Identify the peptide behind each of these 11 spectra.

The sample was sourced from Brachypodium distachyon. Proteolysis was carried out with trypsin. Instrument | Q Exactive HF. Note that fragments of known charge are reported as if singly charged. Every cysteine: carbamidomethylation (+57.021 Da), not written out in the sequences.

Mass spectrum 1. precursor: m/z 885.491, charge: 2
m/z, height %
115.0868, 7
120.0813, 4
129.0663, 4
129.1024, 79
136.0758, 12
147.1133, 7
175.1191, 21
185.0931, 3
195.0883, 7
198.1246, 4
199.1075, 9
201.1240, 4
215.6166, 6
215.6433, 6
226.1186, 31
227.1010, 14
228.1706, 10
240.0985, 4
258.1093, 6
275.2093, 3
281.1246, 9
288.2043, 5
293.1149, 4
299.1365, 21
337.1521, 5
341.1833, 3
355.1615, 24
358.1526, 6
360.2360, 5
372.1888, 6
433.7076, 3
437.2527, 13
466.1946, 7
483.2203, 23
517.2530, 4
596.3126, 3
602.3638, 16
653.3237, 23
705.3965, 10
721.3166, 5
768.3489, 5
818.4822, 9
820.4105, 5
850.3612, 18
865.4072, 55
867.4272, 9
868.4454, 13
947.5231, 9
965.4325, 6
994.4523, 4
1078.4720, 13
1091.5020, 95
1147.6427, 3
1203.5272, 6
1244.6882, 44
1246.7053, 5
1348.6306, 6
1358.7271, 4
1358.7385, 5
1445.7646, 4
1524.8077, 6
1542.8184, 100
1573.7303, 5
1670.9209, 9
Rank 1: VKPSNPSIELGPEFKK - secure, 99%
Theoretical neutral mass: 1768.9723 Da
Intensity explained: 41%
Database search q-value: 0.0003
Taxon: Brachypodium distachyon
What each peak is: {"120.0813": "F immonium", "129.1024": "y1-H2O", "147.1133": "y1", "228.1706": "b2", "275.2093": "y2", "281.1246": "internal PSN-H2O", "299.1365": "internal PSN", "483.2203": "internal PSNPS", "705.3965": "y6", "818.4822": "y7", "947.5231": "y8", "1147.6427": "y10", "1244.6882": "y11", "1358.7271": "y12", "1445.7646": "y13", "1524.8077": "y14-H2O", "1542.8184": "y14", "1670.9209": "y15"}

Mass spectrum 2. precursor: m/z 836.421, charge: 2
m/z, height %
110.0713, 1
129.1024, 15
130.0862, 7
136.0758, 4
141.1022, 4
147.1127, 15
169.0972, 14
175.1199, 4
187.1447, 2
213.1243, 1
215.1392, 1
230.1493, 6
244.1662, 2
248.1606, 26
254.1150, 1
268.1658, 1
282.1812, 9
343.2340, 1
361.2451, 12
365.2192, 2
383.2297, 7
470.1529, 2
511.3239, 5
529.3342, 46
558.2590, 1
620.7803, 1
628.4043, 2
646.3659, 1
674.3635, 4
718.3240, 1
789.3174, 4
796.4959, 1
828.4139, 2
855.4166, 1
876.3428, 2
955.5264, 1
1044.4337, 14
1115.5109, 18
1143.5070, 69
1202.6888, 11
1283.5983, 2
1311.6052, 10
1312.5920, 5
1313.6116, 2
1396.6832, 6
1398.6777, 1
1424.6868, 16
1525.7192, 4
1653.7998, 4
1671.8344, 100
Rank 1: (pyro)-QNEDYRSPAVPALTK - secure, 99%
Theoretical neutral mass: 1670.8264 Da
Intensity explained: 93%
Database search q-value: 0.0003
Taxon: Brachypodium distachyon
What each peak is: {"129.1024": "y1-H2O", "130.0862": "y1-NH3", "136.0758": "Y immonium", "141.1022": "internal PA-CO", "147.1127": "y1", "169.0972": "internal PA", "187.1447": "internal LT-CO", "215.1392": "internal LT", "230.1493": "y2-H2O", "248.1606": "y2", "268.1658": "internal PAV", "282.1812": "internal PAL", "343.2340": "y3-H2O", "361.2451": "y3", "365.2192": "internal PAVP", "383.2297": "internal PALT", "470.1529": "b4", "511.3239": "y5-H2O", "529.3342": "y5", "620.7803": "b11²⁺", "628.4043": "y6", "789.3174": "b6", "796.4959": "y8", "876.3428": "b7", "1044.4337": "b9", "1115.5109": "a10", "1143.5070": "b10", "1202.6888": "y11", "1283.5983": "a12", "1311.6052": "b12", "1396.6832": "a13", "1424.6868": "b13", "1525.7192": "b14", "1671.8344": "parent"}

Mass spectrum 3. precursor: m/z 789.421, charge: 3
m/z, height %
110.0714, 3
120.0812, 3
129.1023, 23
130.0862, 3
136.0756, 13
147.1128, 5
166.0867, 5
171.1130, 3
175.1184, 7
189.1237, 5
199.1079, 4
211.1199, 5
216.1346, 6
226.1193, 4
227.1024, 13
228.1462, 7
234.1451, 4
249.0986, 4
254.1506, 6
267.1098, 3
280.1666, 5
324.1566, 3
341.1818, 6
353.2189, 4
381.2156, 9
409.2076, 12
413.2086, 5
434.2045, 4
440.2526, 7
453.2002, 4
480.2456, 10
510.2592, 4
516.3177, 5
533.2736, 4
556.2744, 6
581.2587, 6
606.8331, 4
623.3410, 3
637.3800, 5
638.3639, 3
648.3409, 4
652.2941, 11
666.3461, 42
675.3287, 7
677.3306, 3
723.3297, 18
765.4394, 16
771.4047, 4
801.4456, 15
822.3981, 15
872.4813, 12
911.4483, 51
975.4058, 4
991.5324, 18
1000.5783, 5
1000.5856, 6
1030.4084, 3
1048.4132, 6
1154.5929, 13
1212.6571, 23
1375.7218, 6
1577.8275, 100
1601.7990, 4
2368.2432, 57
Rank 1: ARPALQQPEYPDKAGLDEVLR - secure, 99%
Theoretical neutral mass: 2365.2390 Da
Intensity explained: 25%
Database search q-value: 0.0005
Taxon: Brachypodium distachyon
What each peak is: {"136.0756": "Y immonium", "175.1184": "y1", "211.1199": "b2-NH3", "228.1462": "b2", "341.1818": "internal PDK", "516.3177": "y4", "606.8331": "y11²⁺", "637.3800": "b6", "675.3287": "b12-NH3²⁺", "765.4394": "b7", "801.4456": "y7", "872.4813": "y8", "991.5324": "b9", "1000.5783": "y9", "1154.5929": "b10", "1212.6571": "y11", "1375.7218": "y12", "1601.7990": "y14"}

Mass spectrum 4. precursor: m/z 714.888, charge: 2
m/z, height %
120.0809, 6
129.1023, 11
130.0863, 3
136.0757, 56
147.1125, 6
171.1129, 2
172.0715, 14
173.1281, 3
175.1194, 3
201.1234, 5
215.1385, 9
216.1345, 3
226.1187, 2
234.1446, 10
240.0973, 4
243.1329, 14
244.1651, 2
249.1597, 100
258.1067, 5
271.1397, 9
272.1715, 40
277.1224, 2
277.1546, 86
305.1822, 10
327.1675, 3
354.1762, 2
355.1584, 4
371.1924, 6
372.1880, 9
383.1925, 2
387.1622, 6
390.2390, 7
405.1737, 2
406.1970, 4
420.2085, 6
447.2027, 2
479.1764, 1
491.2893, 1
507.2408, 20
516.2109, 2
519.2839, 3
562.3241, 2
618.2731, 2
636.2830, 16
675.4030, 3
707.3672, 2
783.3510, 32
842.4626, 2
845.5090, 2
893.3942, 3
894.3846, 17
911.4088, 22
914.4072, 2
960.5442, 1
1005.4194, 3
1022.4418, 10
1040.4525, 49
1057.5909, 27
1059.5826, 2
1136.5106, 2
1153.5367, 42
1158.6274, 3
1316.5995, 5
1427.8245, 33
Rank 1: GNVTPDAVLQTVSK - probable, 90%
Theoretical neutral mass: 1427.7620 Da
Intensity explained: 14%
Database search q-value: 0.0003
Taxon: Brachypodium distachyon
What each peak is: {"129.1023": "y1-H2O", "130.0863": "y1-NH3", "147.1125": "y1", "172.0715": "b2", "216.1345": "y2-H2O", "234.1446": "y2", "271.1397": "b3", "354.1762": "b4-H2O", "355.1584": "b4-NH3", "372.1880": "b4", "562.3241": "y5", "675.4030": "y6", "845.5090": "y8", "960.5442": "y9", "1057.5909": "y10", "1158.6274": "y11"}

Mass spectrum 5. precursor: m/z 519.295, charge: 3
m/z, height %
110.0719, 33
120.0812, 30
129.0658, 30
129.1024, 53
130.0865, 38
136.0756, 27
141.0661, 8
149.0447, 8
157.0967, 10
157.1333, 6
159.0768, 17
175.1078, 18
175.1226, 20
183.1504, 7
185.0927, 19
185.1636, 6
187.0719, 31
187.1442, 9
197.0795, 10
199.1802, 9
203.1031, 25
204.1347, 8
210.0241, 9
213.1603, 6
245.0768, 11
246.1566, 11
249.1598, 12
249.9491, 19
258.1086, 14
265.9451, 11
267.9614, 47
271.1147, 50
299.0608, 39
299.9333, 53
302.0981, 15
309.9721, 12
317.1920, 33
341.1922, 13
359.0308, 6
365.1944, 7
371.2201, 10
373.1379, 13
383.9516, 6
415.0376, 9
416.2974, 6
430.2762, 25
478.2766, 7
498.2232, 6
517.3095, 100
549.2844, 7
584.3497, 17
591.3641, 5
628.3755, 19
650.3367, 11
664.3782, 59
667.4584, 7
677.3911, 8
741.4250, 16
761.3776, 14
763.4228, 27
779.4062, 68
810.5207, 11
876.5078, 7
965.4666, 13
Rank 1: TTLLNHILTAHHGK - secure, 99%
Theoretical neutral mass: 1554.8631 Da
Intensity explained: 21%
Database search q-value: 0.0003
Taxon: Brachypodium distachyon
What each peak is: {"110.0719": "H immonium", "129.1024": "y1-H2O", "130.0865": "y1-NH3", "175.1078": "a2", "185.0927": "b2-H2O", "203.1031": "b2", "204.1347": "y2", "341.1922": "y3", "549.2844": "y5", "650.3367": "y6", "677.3911": "y12²⁺", "763.4228": "y7", "876.5078": "y8"}

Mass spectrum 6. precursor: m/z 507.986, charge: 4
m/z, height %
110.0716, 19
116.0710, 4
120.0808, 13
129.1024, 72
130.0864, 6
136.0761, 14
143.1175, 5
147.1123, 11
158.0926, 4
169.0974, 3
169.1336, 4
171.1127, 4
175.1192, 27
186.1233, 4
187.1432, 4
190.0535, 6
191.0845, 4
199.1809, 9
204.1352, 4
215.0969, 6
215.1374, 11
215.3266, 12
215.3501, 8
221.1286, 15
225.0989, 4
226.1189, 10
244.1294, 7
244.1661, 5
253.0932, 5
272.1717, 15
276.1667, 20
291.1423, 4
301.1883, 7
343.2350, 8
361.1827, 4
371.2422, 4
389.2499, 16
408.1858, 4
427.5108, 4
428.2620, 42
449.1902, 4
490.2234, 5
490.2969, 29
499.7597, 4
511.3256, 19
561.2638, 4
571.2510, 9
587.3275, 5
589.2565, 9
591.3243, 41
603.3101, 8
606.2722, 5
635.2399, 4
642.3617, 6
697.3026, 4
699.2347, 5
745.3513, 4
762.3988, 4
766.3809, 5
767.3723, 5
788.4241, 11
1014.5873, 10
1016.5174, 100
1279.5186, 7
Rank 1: (ac)-M(ox)DHAADAHRTDLM(ox)TITR - probable, 90%
Theoretical neutral mass: 2027.9153 Da
Intensity explained: 20%
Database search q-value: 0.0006
Taxon: Brachypodium distachyon
What each peak is: {"110.0716": "H immonium", "158.0926": "y1-NH3", "175.1192": "y1", "186.1233": "y3-H2O²⁺", "190.0535": "b1", "276.1667": "y2", "371.2422": "y3-H2O", "389.2499": "y3", "490.2969": "y4", "635.2399": "b6-CH4SO", "699.2347": "b6", "1279.5186": "b11"}

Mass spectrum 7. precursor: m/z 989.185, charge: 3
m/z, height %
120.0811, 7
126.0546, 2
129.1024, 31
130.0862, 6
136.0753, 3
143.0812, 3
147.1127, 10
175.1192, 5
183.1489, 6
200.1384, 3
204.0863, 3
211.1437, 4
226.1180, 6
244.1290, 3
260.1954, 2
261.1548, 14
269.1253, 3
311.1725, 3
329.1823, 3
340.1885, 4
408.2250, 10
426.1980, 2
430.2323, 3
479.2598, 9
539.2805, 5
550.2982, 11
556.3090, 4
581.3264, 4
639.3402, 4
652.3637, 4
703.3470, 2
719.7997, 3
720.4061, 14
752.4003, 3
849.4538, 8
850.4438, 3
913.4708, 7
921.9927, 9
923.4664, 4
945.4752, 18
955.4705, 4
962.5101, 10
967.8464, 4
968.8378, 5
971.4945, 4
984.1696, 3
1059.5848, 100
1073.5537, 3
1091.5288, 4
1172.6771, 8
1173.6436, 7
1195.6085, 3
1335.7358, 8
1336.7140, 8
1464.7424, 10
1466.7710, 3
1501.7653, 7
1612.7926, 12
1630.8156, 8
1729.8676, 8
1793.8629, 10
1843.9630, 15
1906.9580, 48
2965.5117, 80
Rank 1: KAENLM(ox)LEKGENKEYLPIEGLAAFNK - secure, 99%
Theoretical neutral mass: 2964.5267 Da
Intensity explained: 65%
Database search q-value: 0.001
Taxon: Brachypodium distachyon
What each peak is: {"120.0811": "F immonium", "129.1024": "y1-H2O", "130.0862": "y1-NH3", "136.0753": "Y immonium", "143.0812": "internal AA", "147.1127": "y1", "183.1489": "internal LP-CO", "200.1384": "b2", "211.1437": "internal LP", "244.1290": "y2-NH3", "261.1548": "y2", "311.1725": "b3-H2O", "329.1823": "b3", "340.1885": "internal PIE", "408.2250": "y3", "426.1980": "b4-NH3", "479.2598": "y4", "539.2805": "b5-NH3", "550.2982": "y5", "556.3090": "b5", "581.3264": "internal PIEGLA", "703.3470": "b6", "720.4061": "y7", "849.4538": "y8", "945.4752": "b8", "967.8464": "parent-CH4SO³⁺", "1059.5848": "y10", "1073.5537": "b9", "1172.6771": "y11", "1335.7358": "y12", "1501.7653": "b13", "1612.7926": "b14-H2O", "1630.8156": "b14", "1729.8676": "b15-CH4SO", "1793.8629": "b15", "1906.9580": "b16"}

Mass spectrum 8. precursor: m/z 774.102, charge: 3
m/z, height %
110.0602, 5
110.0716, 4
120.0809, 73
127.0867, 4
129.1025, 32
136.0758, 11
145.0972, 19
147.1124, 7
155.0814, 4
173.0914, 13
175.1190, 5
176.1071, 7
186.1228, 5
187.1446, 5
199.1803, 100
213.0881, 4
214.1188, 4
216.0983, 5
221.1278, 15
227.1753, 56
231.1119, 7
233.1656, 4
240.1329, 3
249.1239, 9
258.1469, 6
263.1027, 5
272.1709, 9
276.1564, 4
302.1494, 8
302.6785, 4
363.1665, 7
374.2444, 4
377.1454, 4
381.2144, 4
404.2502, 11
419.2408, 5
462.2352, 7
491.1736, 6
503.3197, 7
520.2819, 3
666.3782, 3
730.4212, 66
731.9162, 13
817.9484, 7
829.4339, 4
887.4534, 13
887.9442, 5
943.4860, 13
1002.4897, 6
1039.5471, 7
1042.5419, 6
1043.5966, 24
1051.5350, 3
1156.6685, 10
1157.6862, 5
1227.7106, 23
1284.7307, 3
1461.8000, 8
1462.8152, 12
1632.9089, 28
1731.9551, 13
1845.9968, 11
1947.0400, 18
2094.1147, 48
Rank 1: IIFTNVGNPHALGQKPLTFPR - secure, 99%
Theoretical neutral mass: 2319.2852 Da
Intensity explained: 66%
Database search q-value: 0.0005
Taxon: Brachypodium distachyon
What each peak is: {"110.0716": "H immonium", "120.0809": "F immonium", "175.1190": "y1", "186.1228": "internal NV-CO", "199.1803": "a2", "214.1188": "internal NV", "216.0983": "internal TN", "221.1278": "internal FT-CO", "227.1753": "b2", "231.1119": "internal FT-H2O", "249.1239": "internal FT", "272.1709": "y2", "363.1665": "internal FTN", "374.2444": "b3", "419.2408": "y3", "462.2352": "internal FTNV", "520.2819": "y4", "730.4212": "y6", "1043.5966": "y9", "1156.6685": "y10", "1227.7106": "y11", "1632.9089": "y15", "1731.9551": "y16", "1845.9968": "y17", "1947.0400": "y18", "2094.1147": "y19"}

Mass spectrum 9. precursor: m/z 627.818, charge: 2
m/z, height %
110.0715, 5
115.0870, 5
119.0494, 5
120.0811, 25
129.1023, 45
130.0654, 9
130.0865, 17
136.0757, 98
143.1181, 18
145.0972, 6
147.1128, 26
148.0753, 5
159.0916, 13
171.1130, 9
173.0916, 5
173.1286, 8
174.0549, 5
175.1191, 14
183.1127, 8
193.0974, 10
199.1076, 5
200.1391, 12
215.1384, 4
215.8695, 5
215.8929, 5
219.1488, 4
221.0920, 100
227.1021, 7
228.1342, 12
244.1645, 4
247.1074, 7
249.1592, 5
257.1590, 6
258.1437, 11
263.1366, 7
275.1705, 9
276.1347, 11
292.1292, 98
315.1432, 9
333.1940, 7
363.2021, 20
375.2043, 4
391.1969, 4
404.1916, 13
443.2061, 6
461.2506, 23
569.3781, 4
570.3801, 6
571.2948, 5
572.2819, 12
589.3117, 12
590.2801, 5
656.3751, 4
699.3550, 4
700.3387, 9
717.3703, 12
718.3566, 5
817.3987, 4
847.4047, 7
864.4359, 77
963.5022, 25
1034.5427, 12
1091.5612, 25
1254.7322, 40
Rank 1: YGAVFQQWQK - secure, 99%
Theoretical neutral mass: 1253.6193 Da
Intensity explained: 78%
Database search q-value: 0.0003
Taxon: Brachypodium distachyon
What each peak is: {"120.0811": "F immonium", "129.1023": "y1-H2O", "130.0865": "y1-NH3", "136.0757": "Y immonium", "143.1181": "internal AV-CO", "147.1128": "y1", "159.0916": "W immonium", "171.1130": "internal AV", "193.0974": "a2", "221.0920": "b2", "228.1342": "internal GAV", "257.1590": "y2-H2O", "258.1437": "y2-NH3", "275.1705": "y2", "276.1347": "internal FQ", "292.1292": "b3", "315.1432": "internal QW", "363.2021": "a4", "375.2043": "internal VFQ", "391.1969": "b4", "404.1916": "internal FQQ", "443.2061": "internal QQW", "461.2506": "y3", "571.2948": "y4-H2O", "572.2819": "y4-NH3", "589.3117": "y4", "700.3387": "y5-NH3", "717.3703": "y5", "847.4047": "y6-NH3", "864.4359": "y6", "963.5022": "y7", "1034.5427": "y8", "1091.5612": "y9"}

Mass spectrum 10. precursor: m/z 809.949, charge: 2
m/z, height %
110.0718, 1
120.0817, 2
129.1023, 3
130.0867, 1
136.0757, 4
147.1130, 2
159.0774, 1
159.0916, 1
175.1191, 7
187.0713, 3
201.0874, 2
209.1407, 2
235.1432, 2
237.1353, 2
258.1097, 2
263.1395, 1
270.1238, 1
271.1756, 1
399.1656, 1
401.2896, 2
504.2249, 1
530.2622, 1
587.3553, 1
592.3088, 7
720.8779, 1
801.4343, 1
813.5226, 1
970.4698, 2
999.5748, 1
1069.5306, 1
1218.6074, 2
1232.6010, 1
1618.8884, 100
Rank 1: YVGSGRGELIGEILR - probable, 90%
Theoretical neutral mass: 1617.8839 Da
Intensity explained: 76%
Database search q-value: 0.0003
Taxon: Brachypodium distachyon
What each peak is: {"136.0757": "Y immonium", "175.1191": "y1", "235.1432": "a2", "263.1395": "b2", "271.1756": "y2-NH3", "401.2896": "y3", "587.3553": "y5", "801.4343": "parent-NH3²⁺", "813.5226": "y7", "999.5748": "y9", "1218.6074": "b12", "1618.8884": "parent"}

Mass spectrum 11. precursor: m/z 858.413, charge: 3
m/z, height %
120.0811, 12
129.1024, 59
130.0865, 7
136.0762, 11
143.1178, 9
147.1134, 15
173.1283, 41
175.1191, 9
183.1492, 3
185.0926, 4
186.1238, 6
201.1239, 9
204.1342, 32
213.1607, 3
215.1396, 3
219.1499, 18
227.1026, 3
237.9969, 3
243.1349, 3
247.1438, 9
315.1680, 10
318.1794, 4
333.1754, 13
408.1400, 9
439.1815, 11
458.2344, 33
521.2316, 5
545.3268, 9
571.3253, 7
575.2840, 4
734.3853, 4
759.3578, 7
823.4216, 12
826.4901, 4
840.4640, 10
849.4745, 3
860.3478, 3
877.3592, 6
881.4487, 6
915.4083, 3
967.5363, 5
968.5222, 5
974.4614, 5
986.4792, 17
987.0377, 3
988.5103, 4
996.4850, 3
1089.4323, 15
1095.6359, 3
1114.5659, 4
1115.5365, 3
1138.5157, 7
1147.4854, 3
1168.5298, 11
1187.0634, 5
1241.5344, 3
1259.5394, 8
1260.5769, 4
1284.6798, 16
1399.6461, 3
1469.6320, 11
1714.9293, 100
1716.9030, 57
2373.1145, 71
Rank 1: TVPPEDYSSTPDGLKYYDLVEGK - probable, 90%
Theoretical neutral mass: 2572.2221 Da
Intensity explained: 47%
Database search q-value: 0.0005
Taxon: Brachypodium distachyon
What each peak is: {"129.1024": "y1-H2O", "130.0865": "y1-NH3", "136.0762": "Y immonium", "147.1134": "y1", "173.1283": "a2", "186.1238": "y2-H2O", "201.1239": "b2", "204.1342": "y2", "315.1680": "y3-H2O", "333.1754": "y3", "408.1400": "internal EDY", "439.1815": "internal PPED", "545.3268": "y5", "759.3578": "y20³⁺", "823.4216": "y7", "986.4792": "y8", "1114.5659": "y9", "1138.5157": "y20²⁺", "1187.0634": "y21²⁺", "1284.6798": "y11", "2373.1145": "y21"}